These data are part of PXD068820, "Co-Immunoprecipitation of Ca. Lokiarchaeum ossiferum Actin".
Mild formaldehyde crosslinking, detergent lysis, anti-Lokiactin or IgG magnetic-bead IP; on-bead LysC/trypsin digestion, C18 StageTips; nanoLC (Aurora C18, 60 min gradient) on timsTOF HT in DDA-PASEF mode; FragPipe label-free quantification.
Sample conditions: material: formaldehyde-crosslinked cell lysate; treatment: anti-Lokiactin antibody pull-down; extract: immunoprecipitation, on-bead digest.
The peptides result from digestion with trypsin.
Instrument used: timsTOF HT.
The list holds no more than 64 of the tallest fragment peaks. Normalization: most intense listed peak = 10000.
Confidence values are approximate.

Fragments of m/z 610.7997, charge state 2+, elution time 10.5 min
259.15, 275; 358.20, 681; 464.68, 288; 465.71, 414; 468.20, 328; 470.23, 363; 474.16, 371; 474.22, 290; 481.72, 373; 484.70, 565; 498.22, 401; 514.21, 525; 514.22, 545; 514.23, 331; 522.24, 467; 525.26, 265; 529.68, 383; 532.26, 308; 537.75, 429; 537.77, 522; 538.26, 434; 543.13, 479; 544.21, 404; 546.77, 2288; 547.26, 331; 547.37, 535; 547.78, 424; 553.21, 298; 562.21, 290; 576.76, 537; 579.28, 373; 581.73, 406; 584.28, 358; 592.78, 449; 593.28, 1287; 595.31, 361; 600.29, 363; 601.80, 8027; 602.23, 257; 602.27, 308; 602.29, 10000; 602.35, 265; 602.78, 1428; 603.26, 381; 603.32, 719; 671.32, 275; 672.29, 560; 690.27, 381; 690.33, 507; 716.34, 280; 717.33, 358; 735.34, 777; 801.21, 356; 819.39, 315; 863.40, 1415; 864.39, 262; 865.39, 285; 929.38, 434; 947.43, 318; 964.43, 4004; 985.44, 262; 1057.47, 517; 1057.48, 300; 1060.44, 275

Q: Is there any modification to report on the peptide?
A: None to report.

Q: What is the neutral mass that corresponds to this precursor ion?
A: The m/z less the proton mass (1.00728), all multiplied by 2, is 1219.585 Da.

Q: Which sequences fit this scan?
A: QKTEMAEQQK (0.99)

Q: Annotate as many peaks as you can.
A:
358.20,b(3)
470.23,b(4)-NH3
532.26,y(4)
537.75,b(9)²⁺
537.77,y(9)-H2O²⁺
538.26,y(9)-NH3²⁺
546.77,y(9)²⁺
600.29,b(5)-H2O
601.80,precursor-H2O²⁺
602.29,precursor-NH3²⁺
603.32,y(5)
671.32,b(6)-H2O
716.34,y(6)-H2O
717.33,y(6)-NH3
863.40,y(7)
947.43,y(8)-NH3
964.43,y(8)
1057.47,b(9)-NH3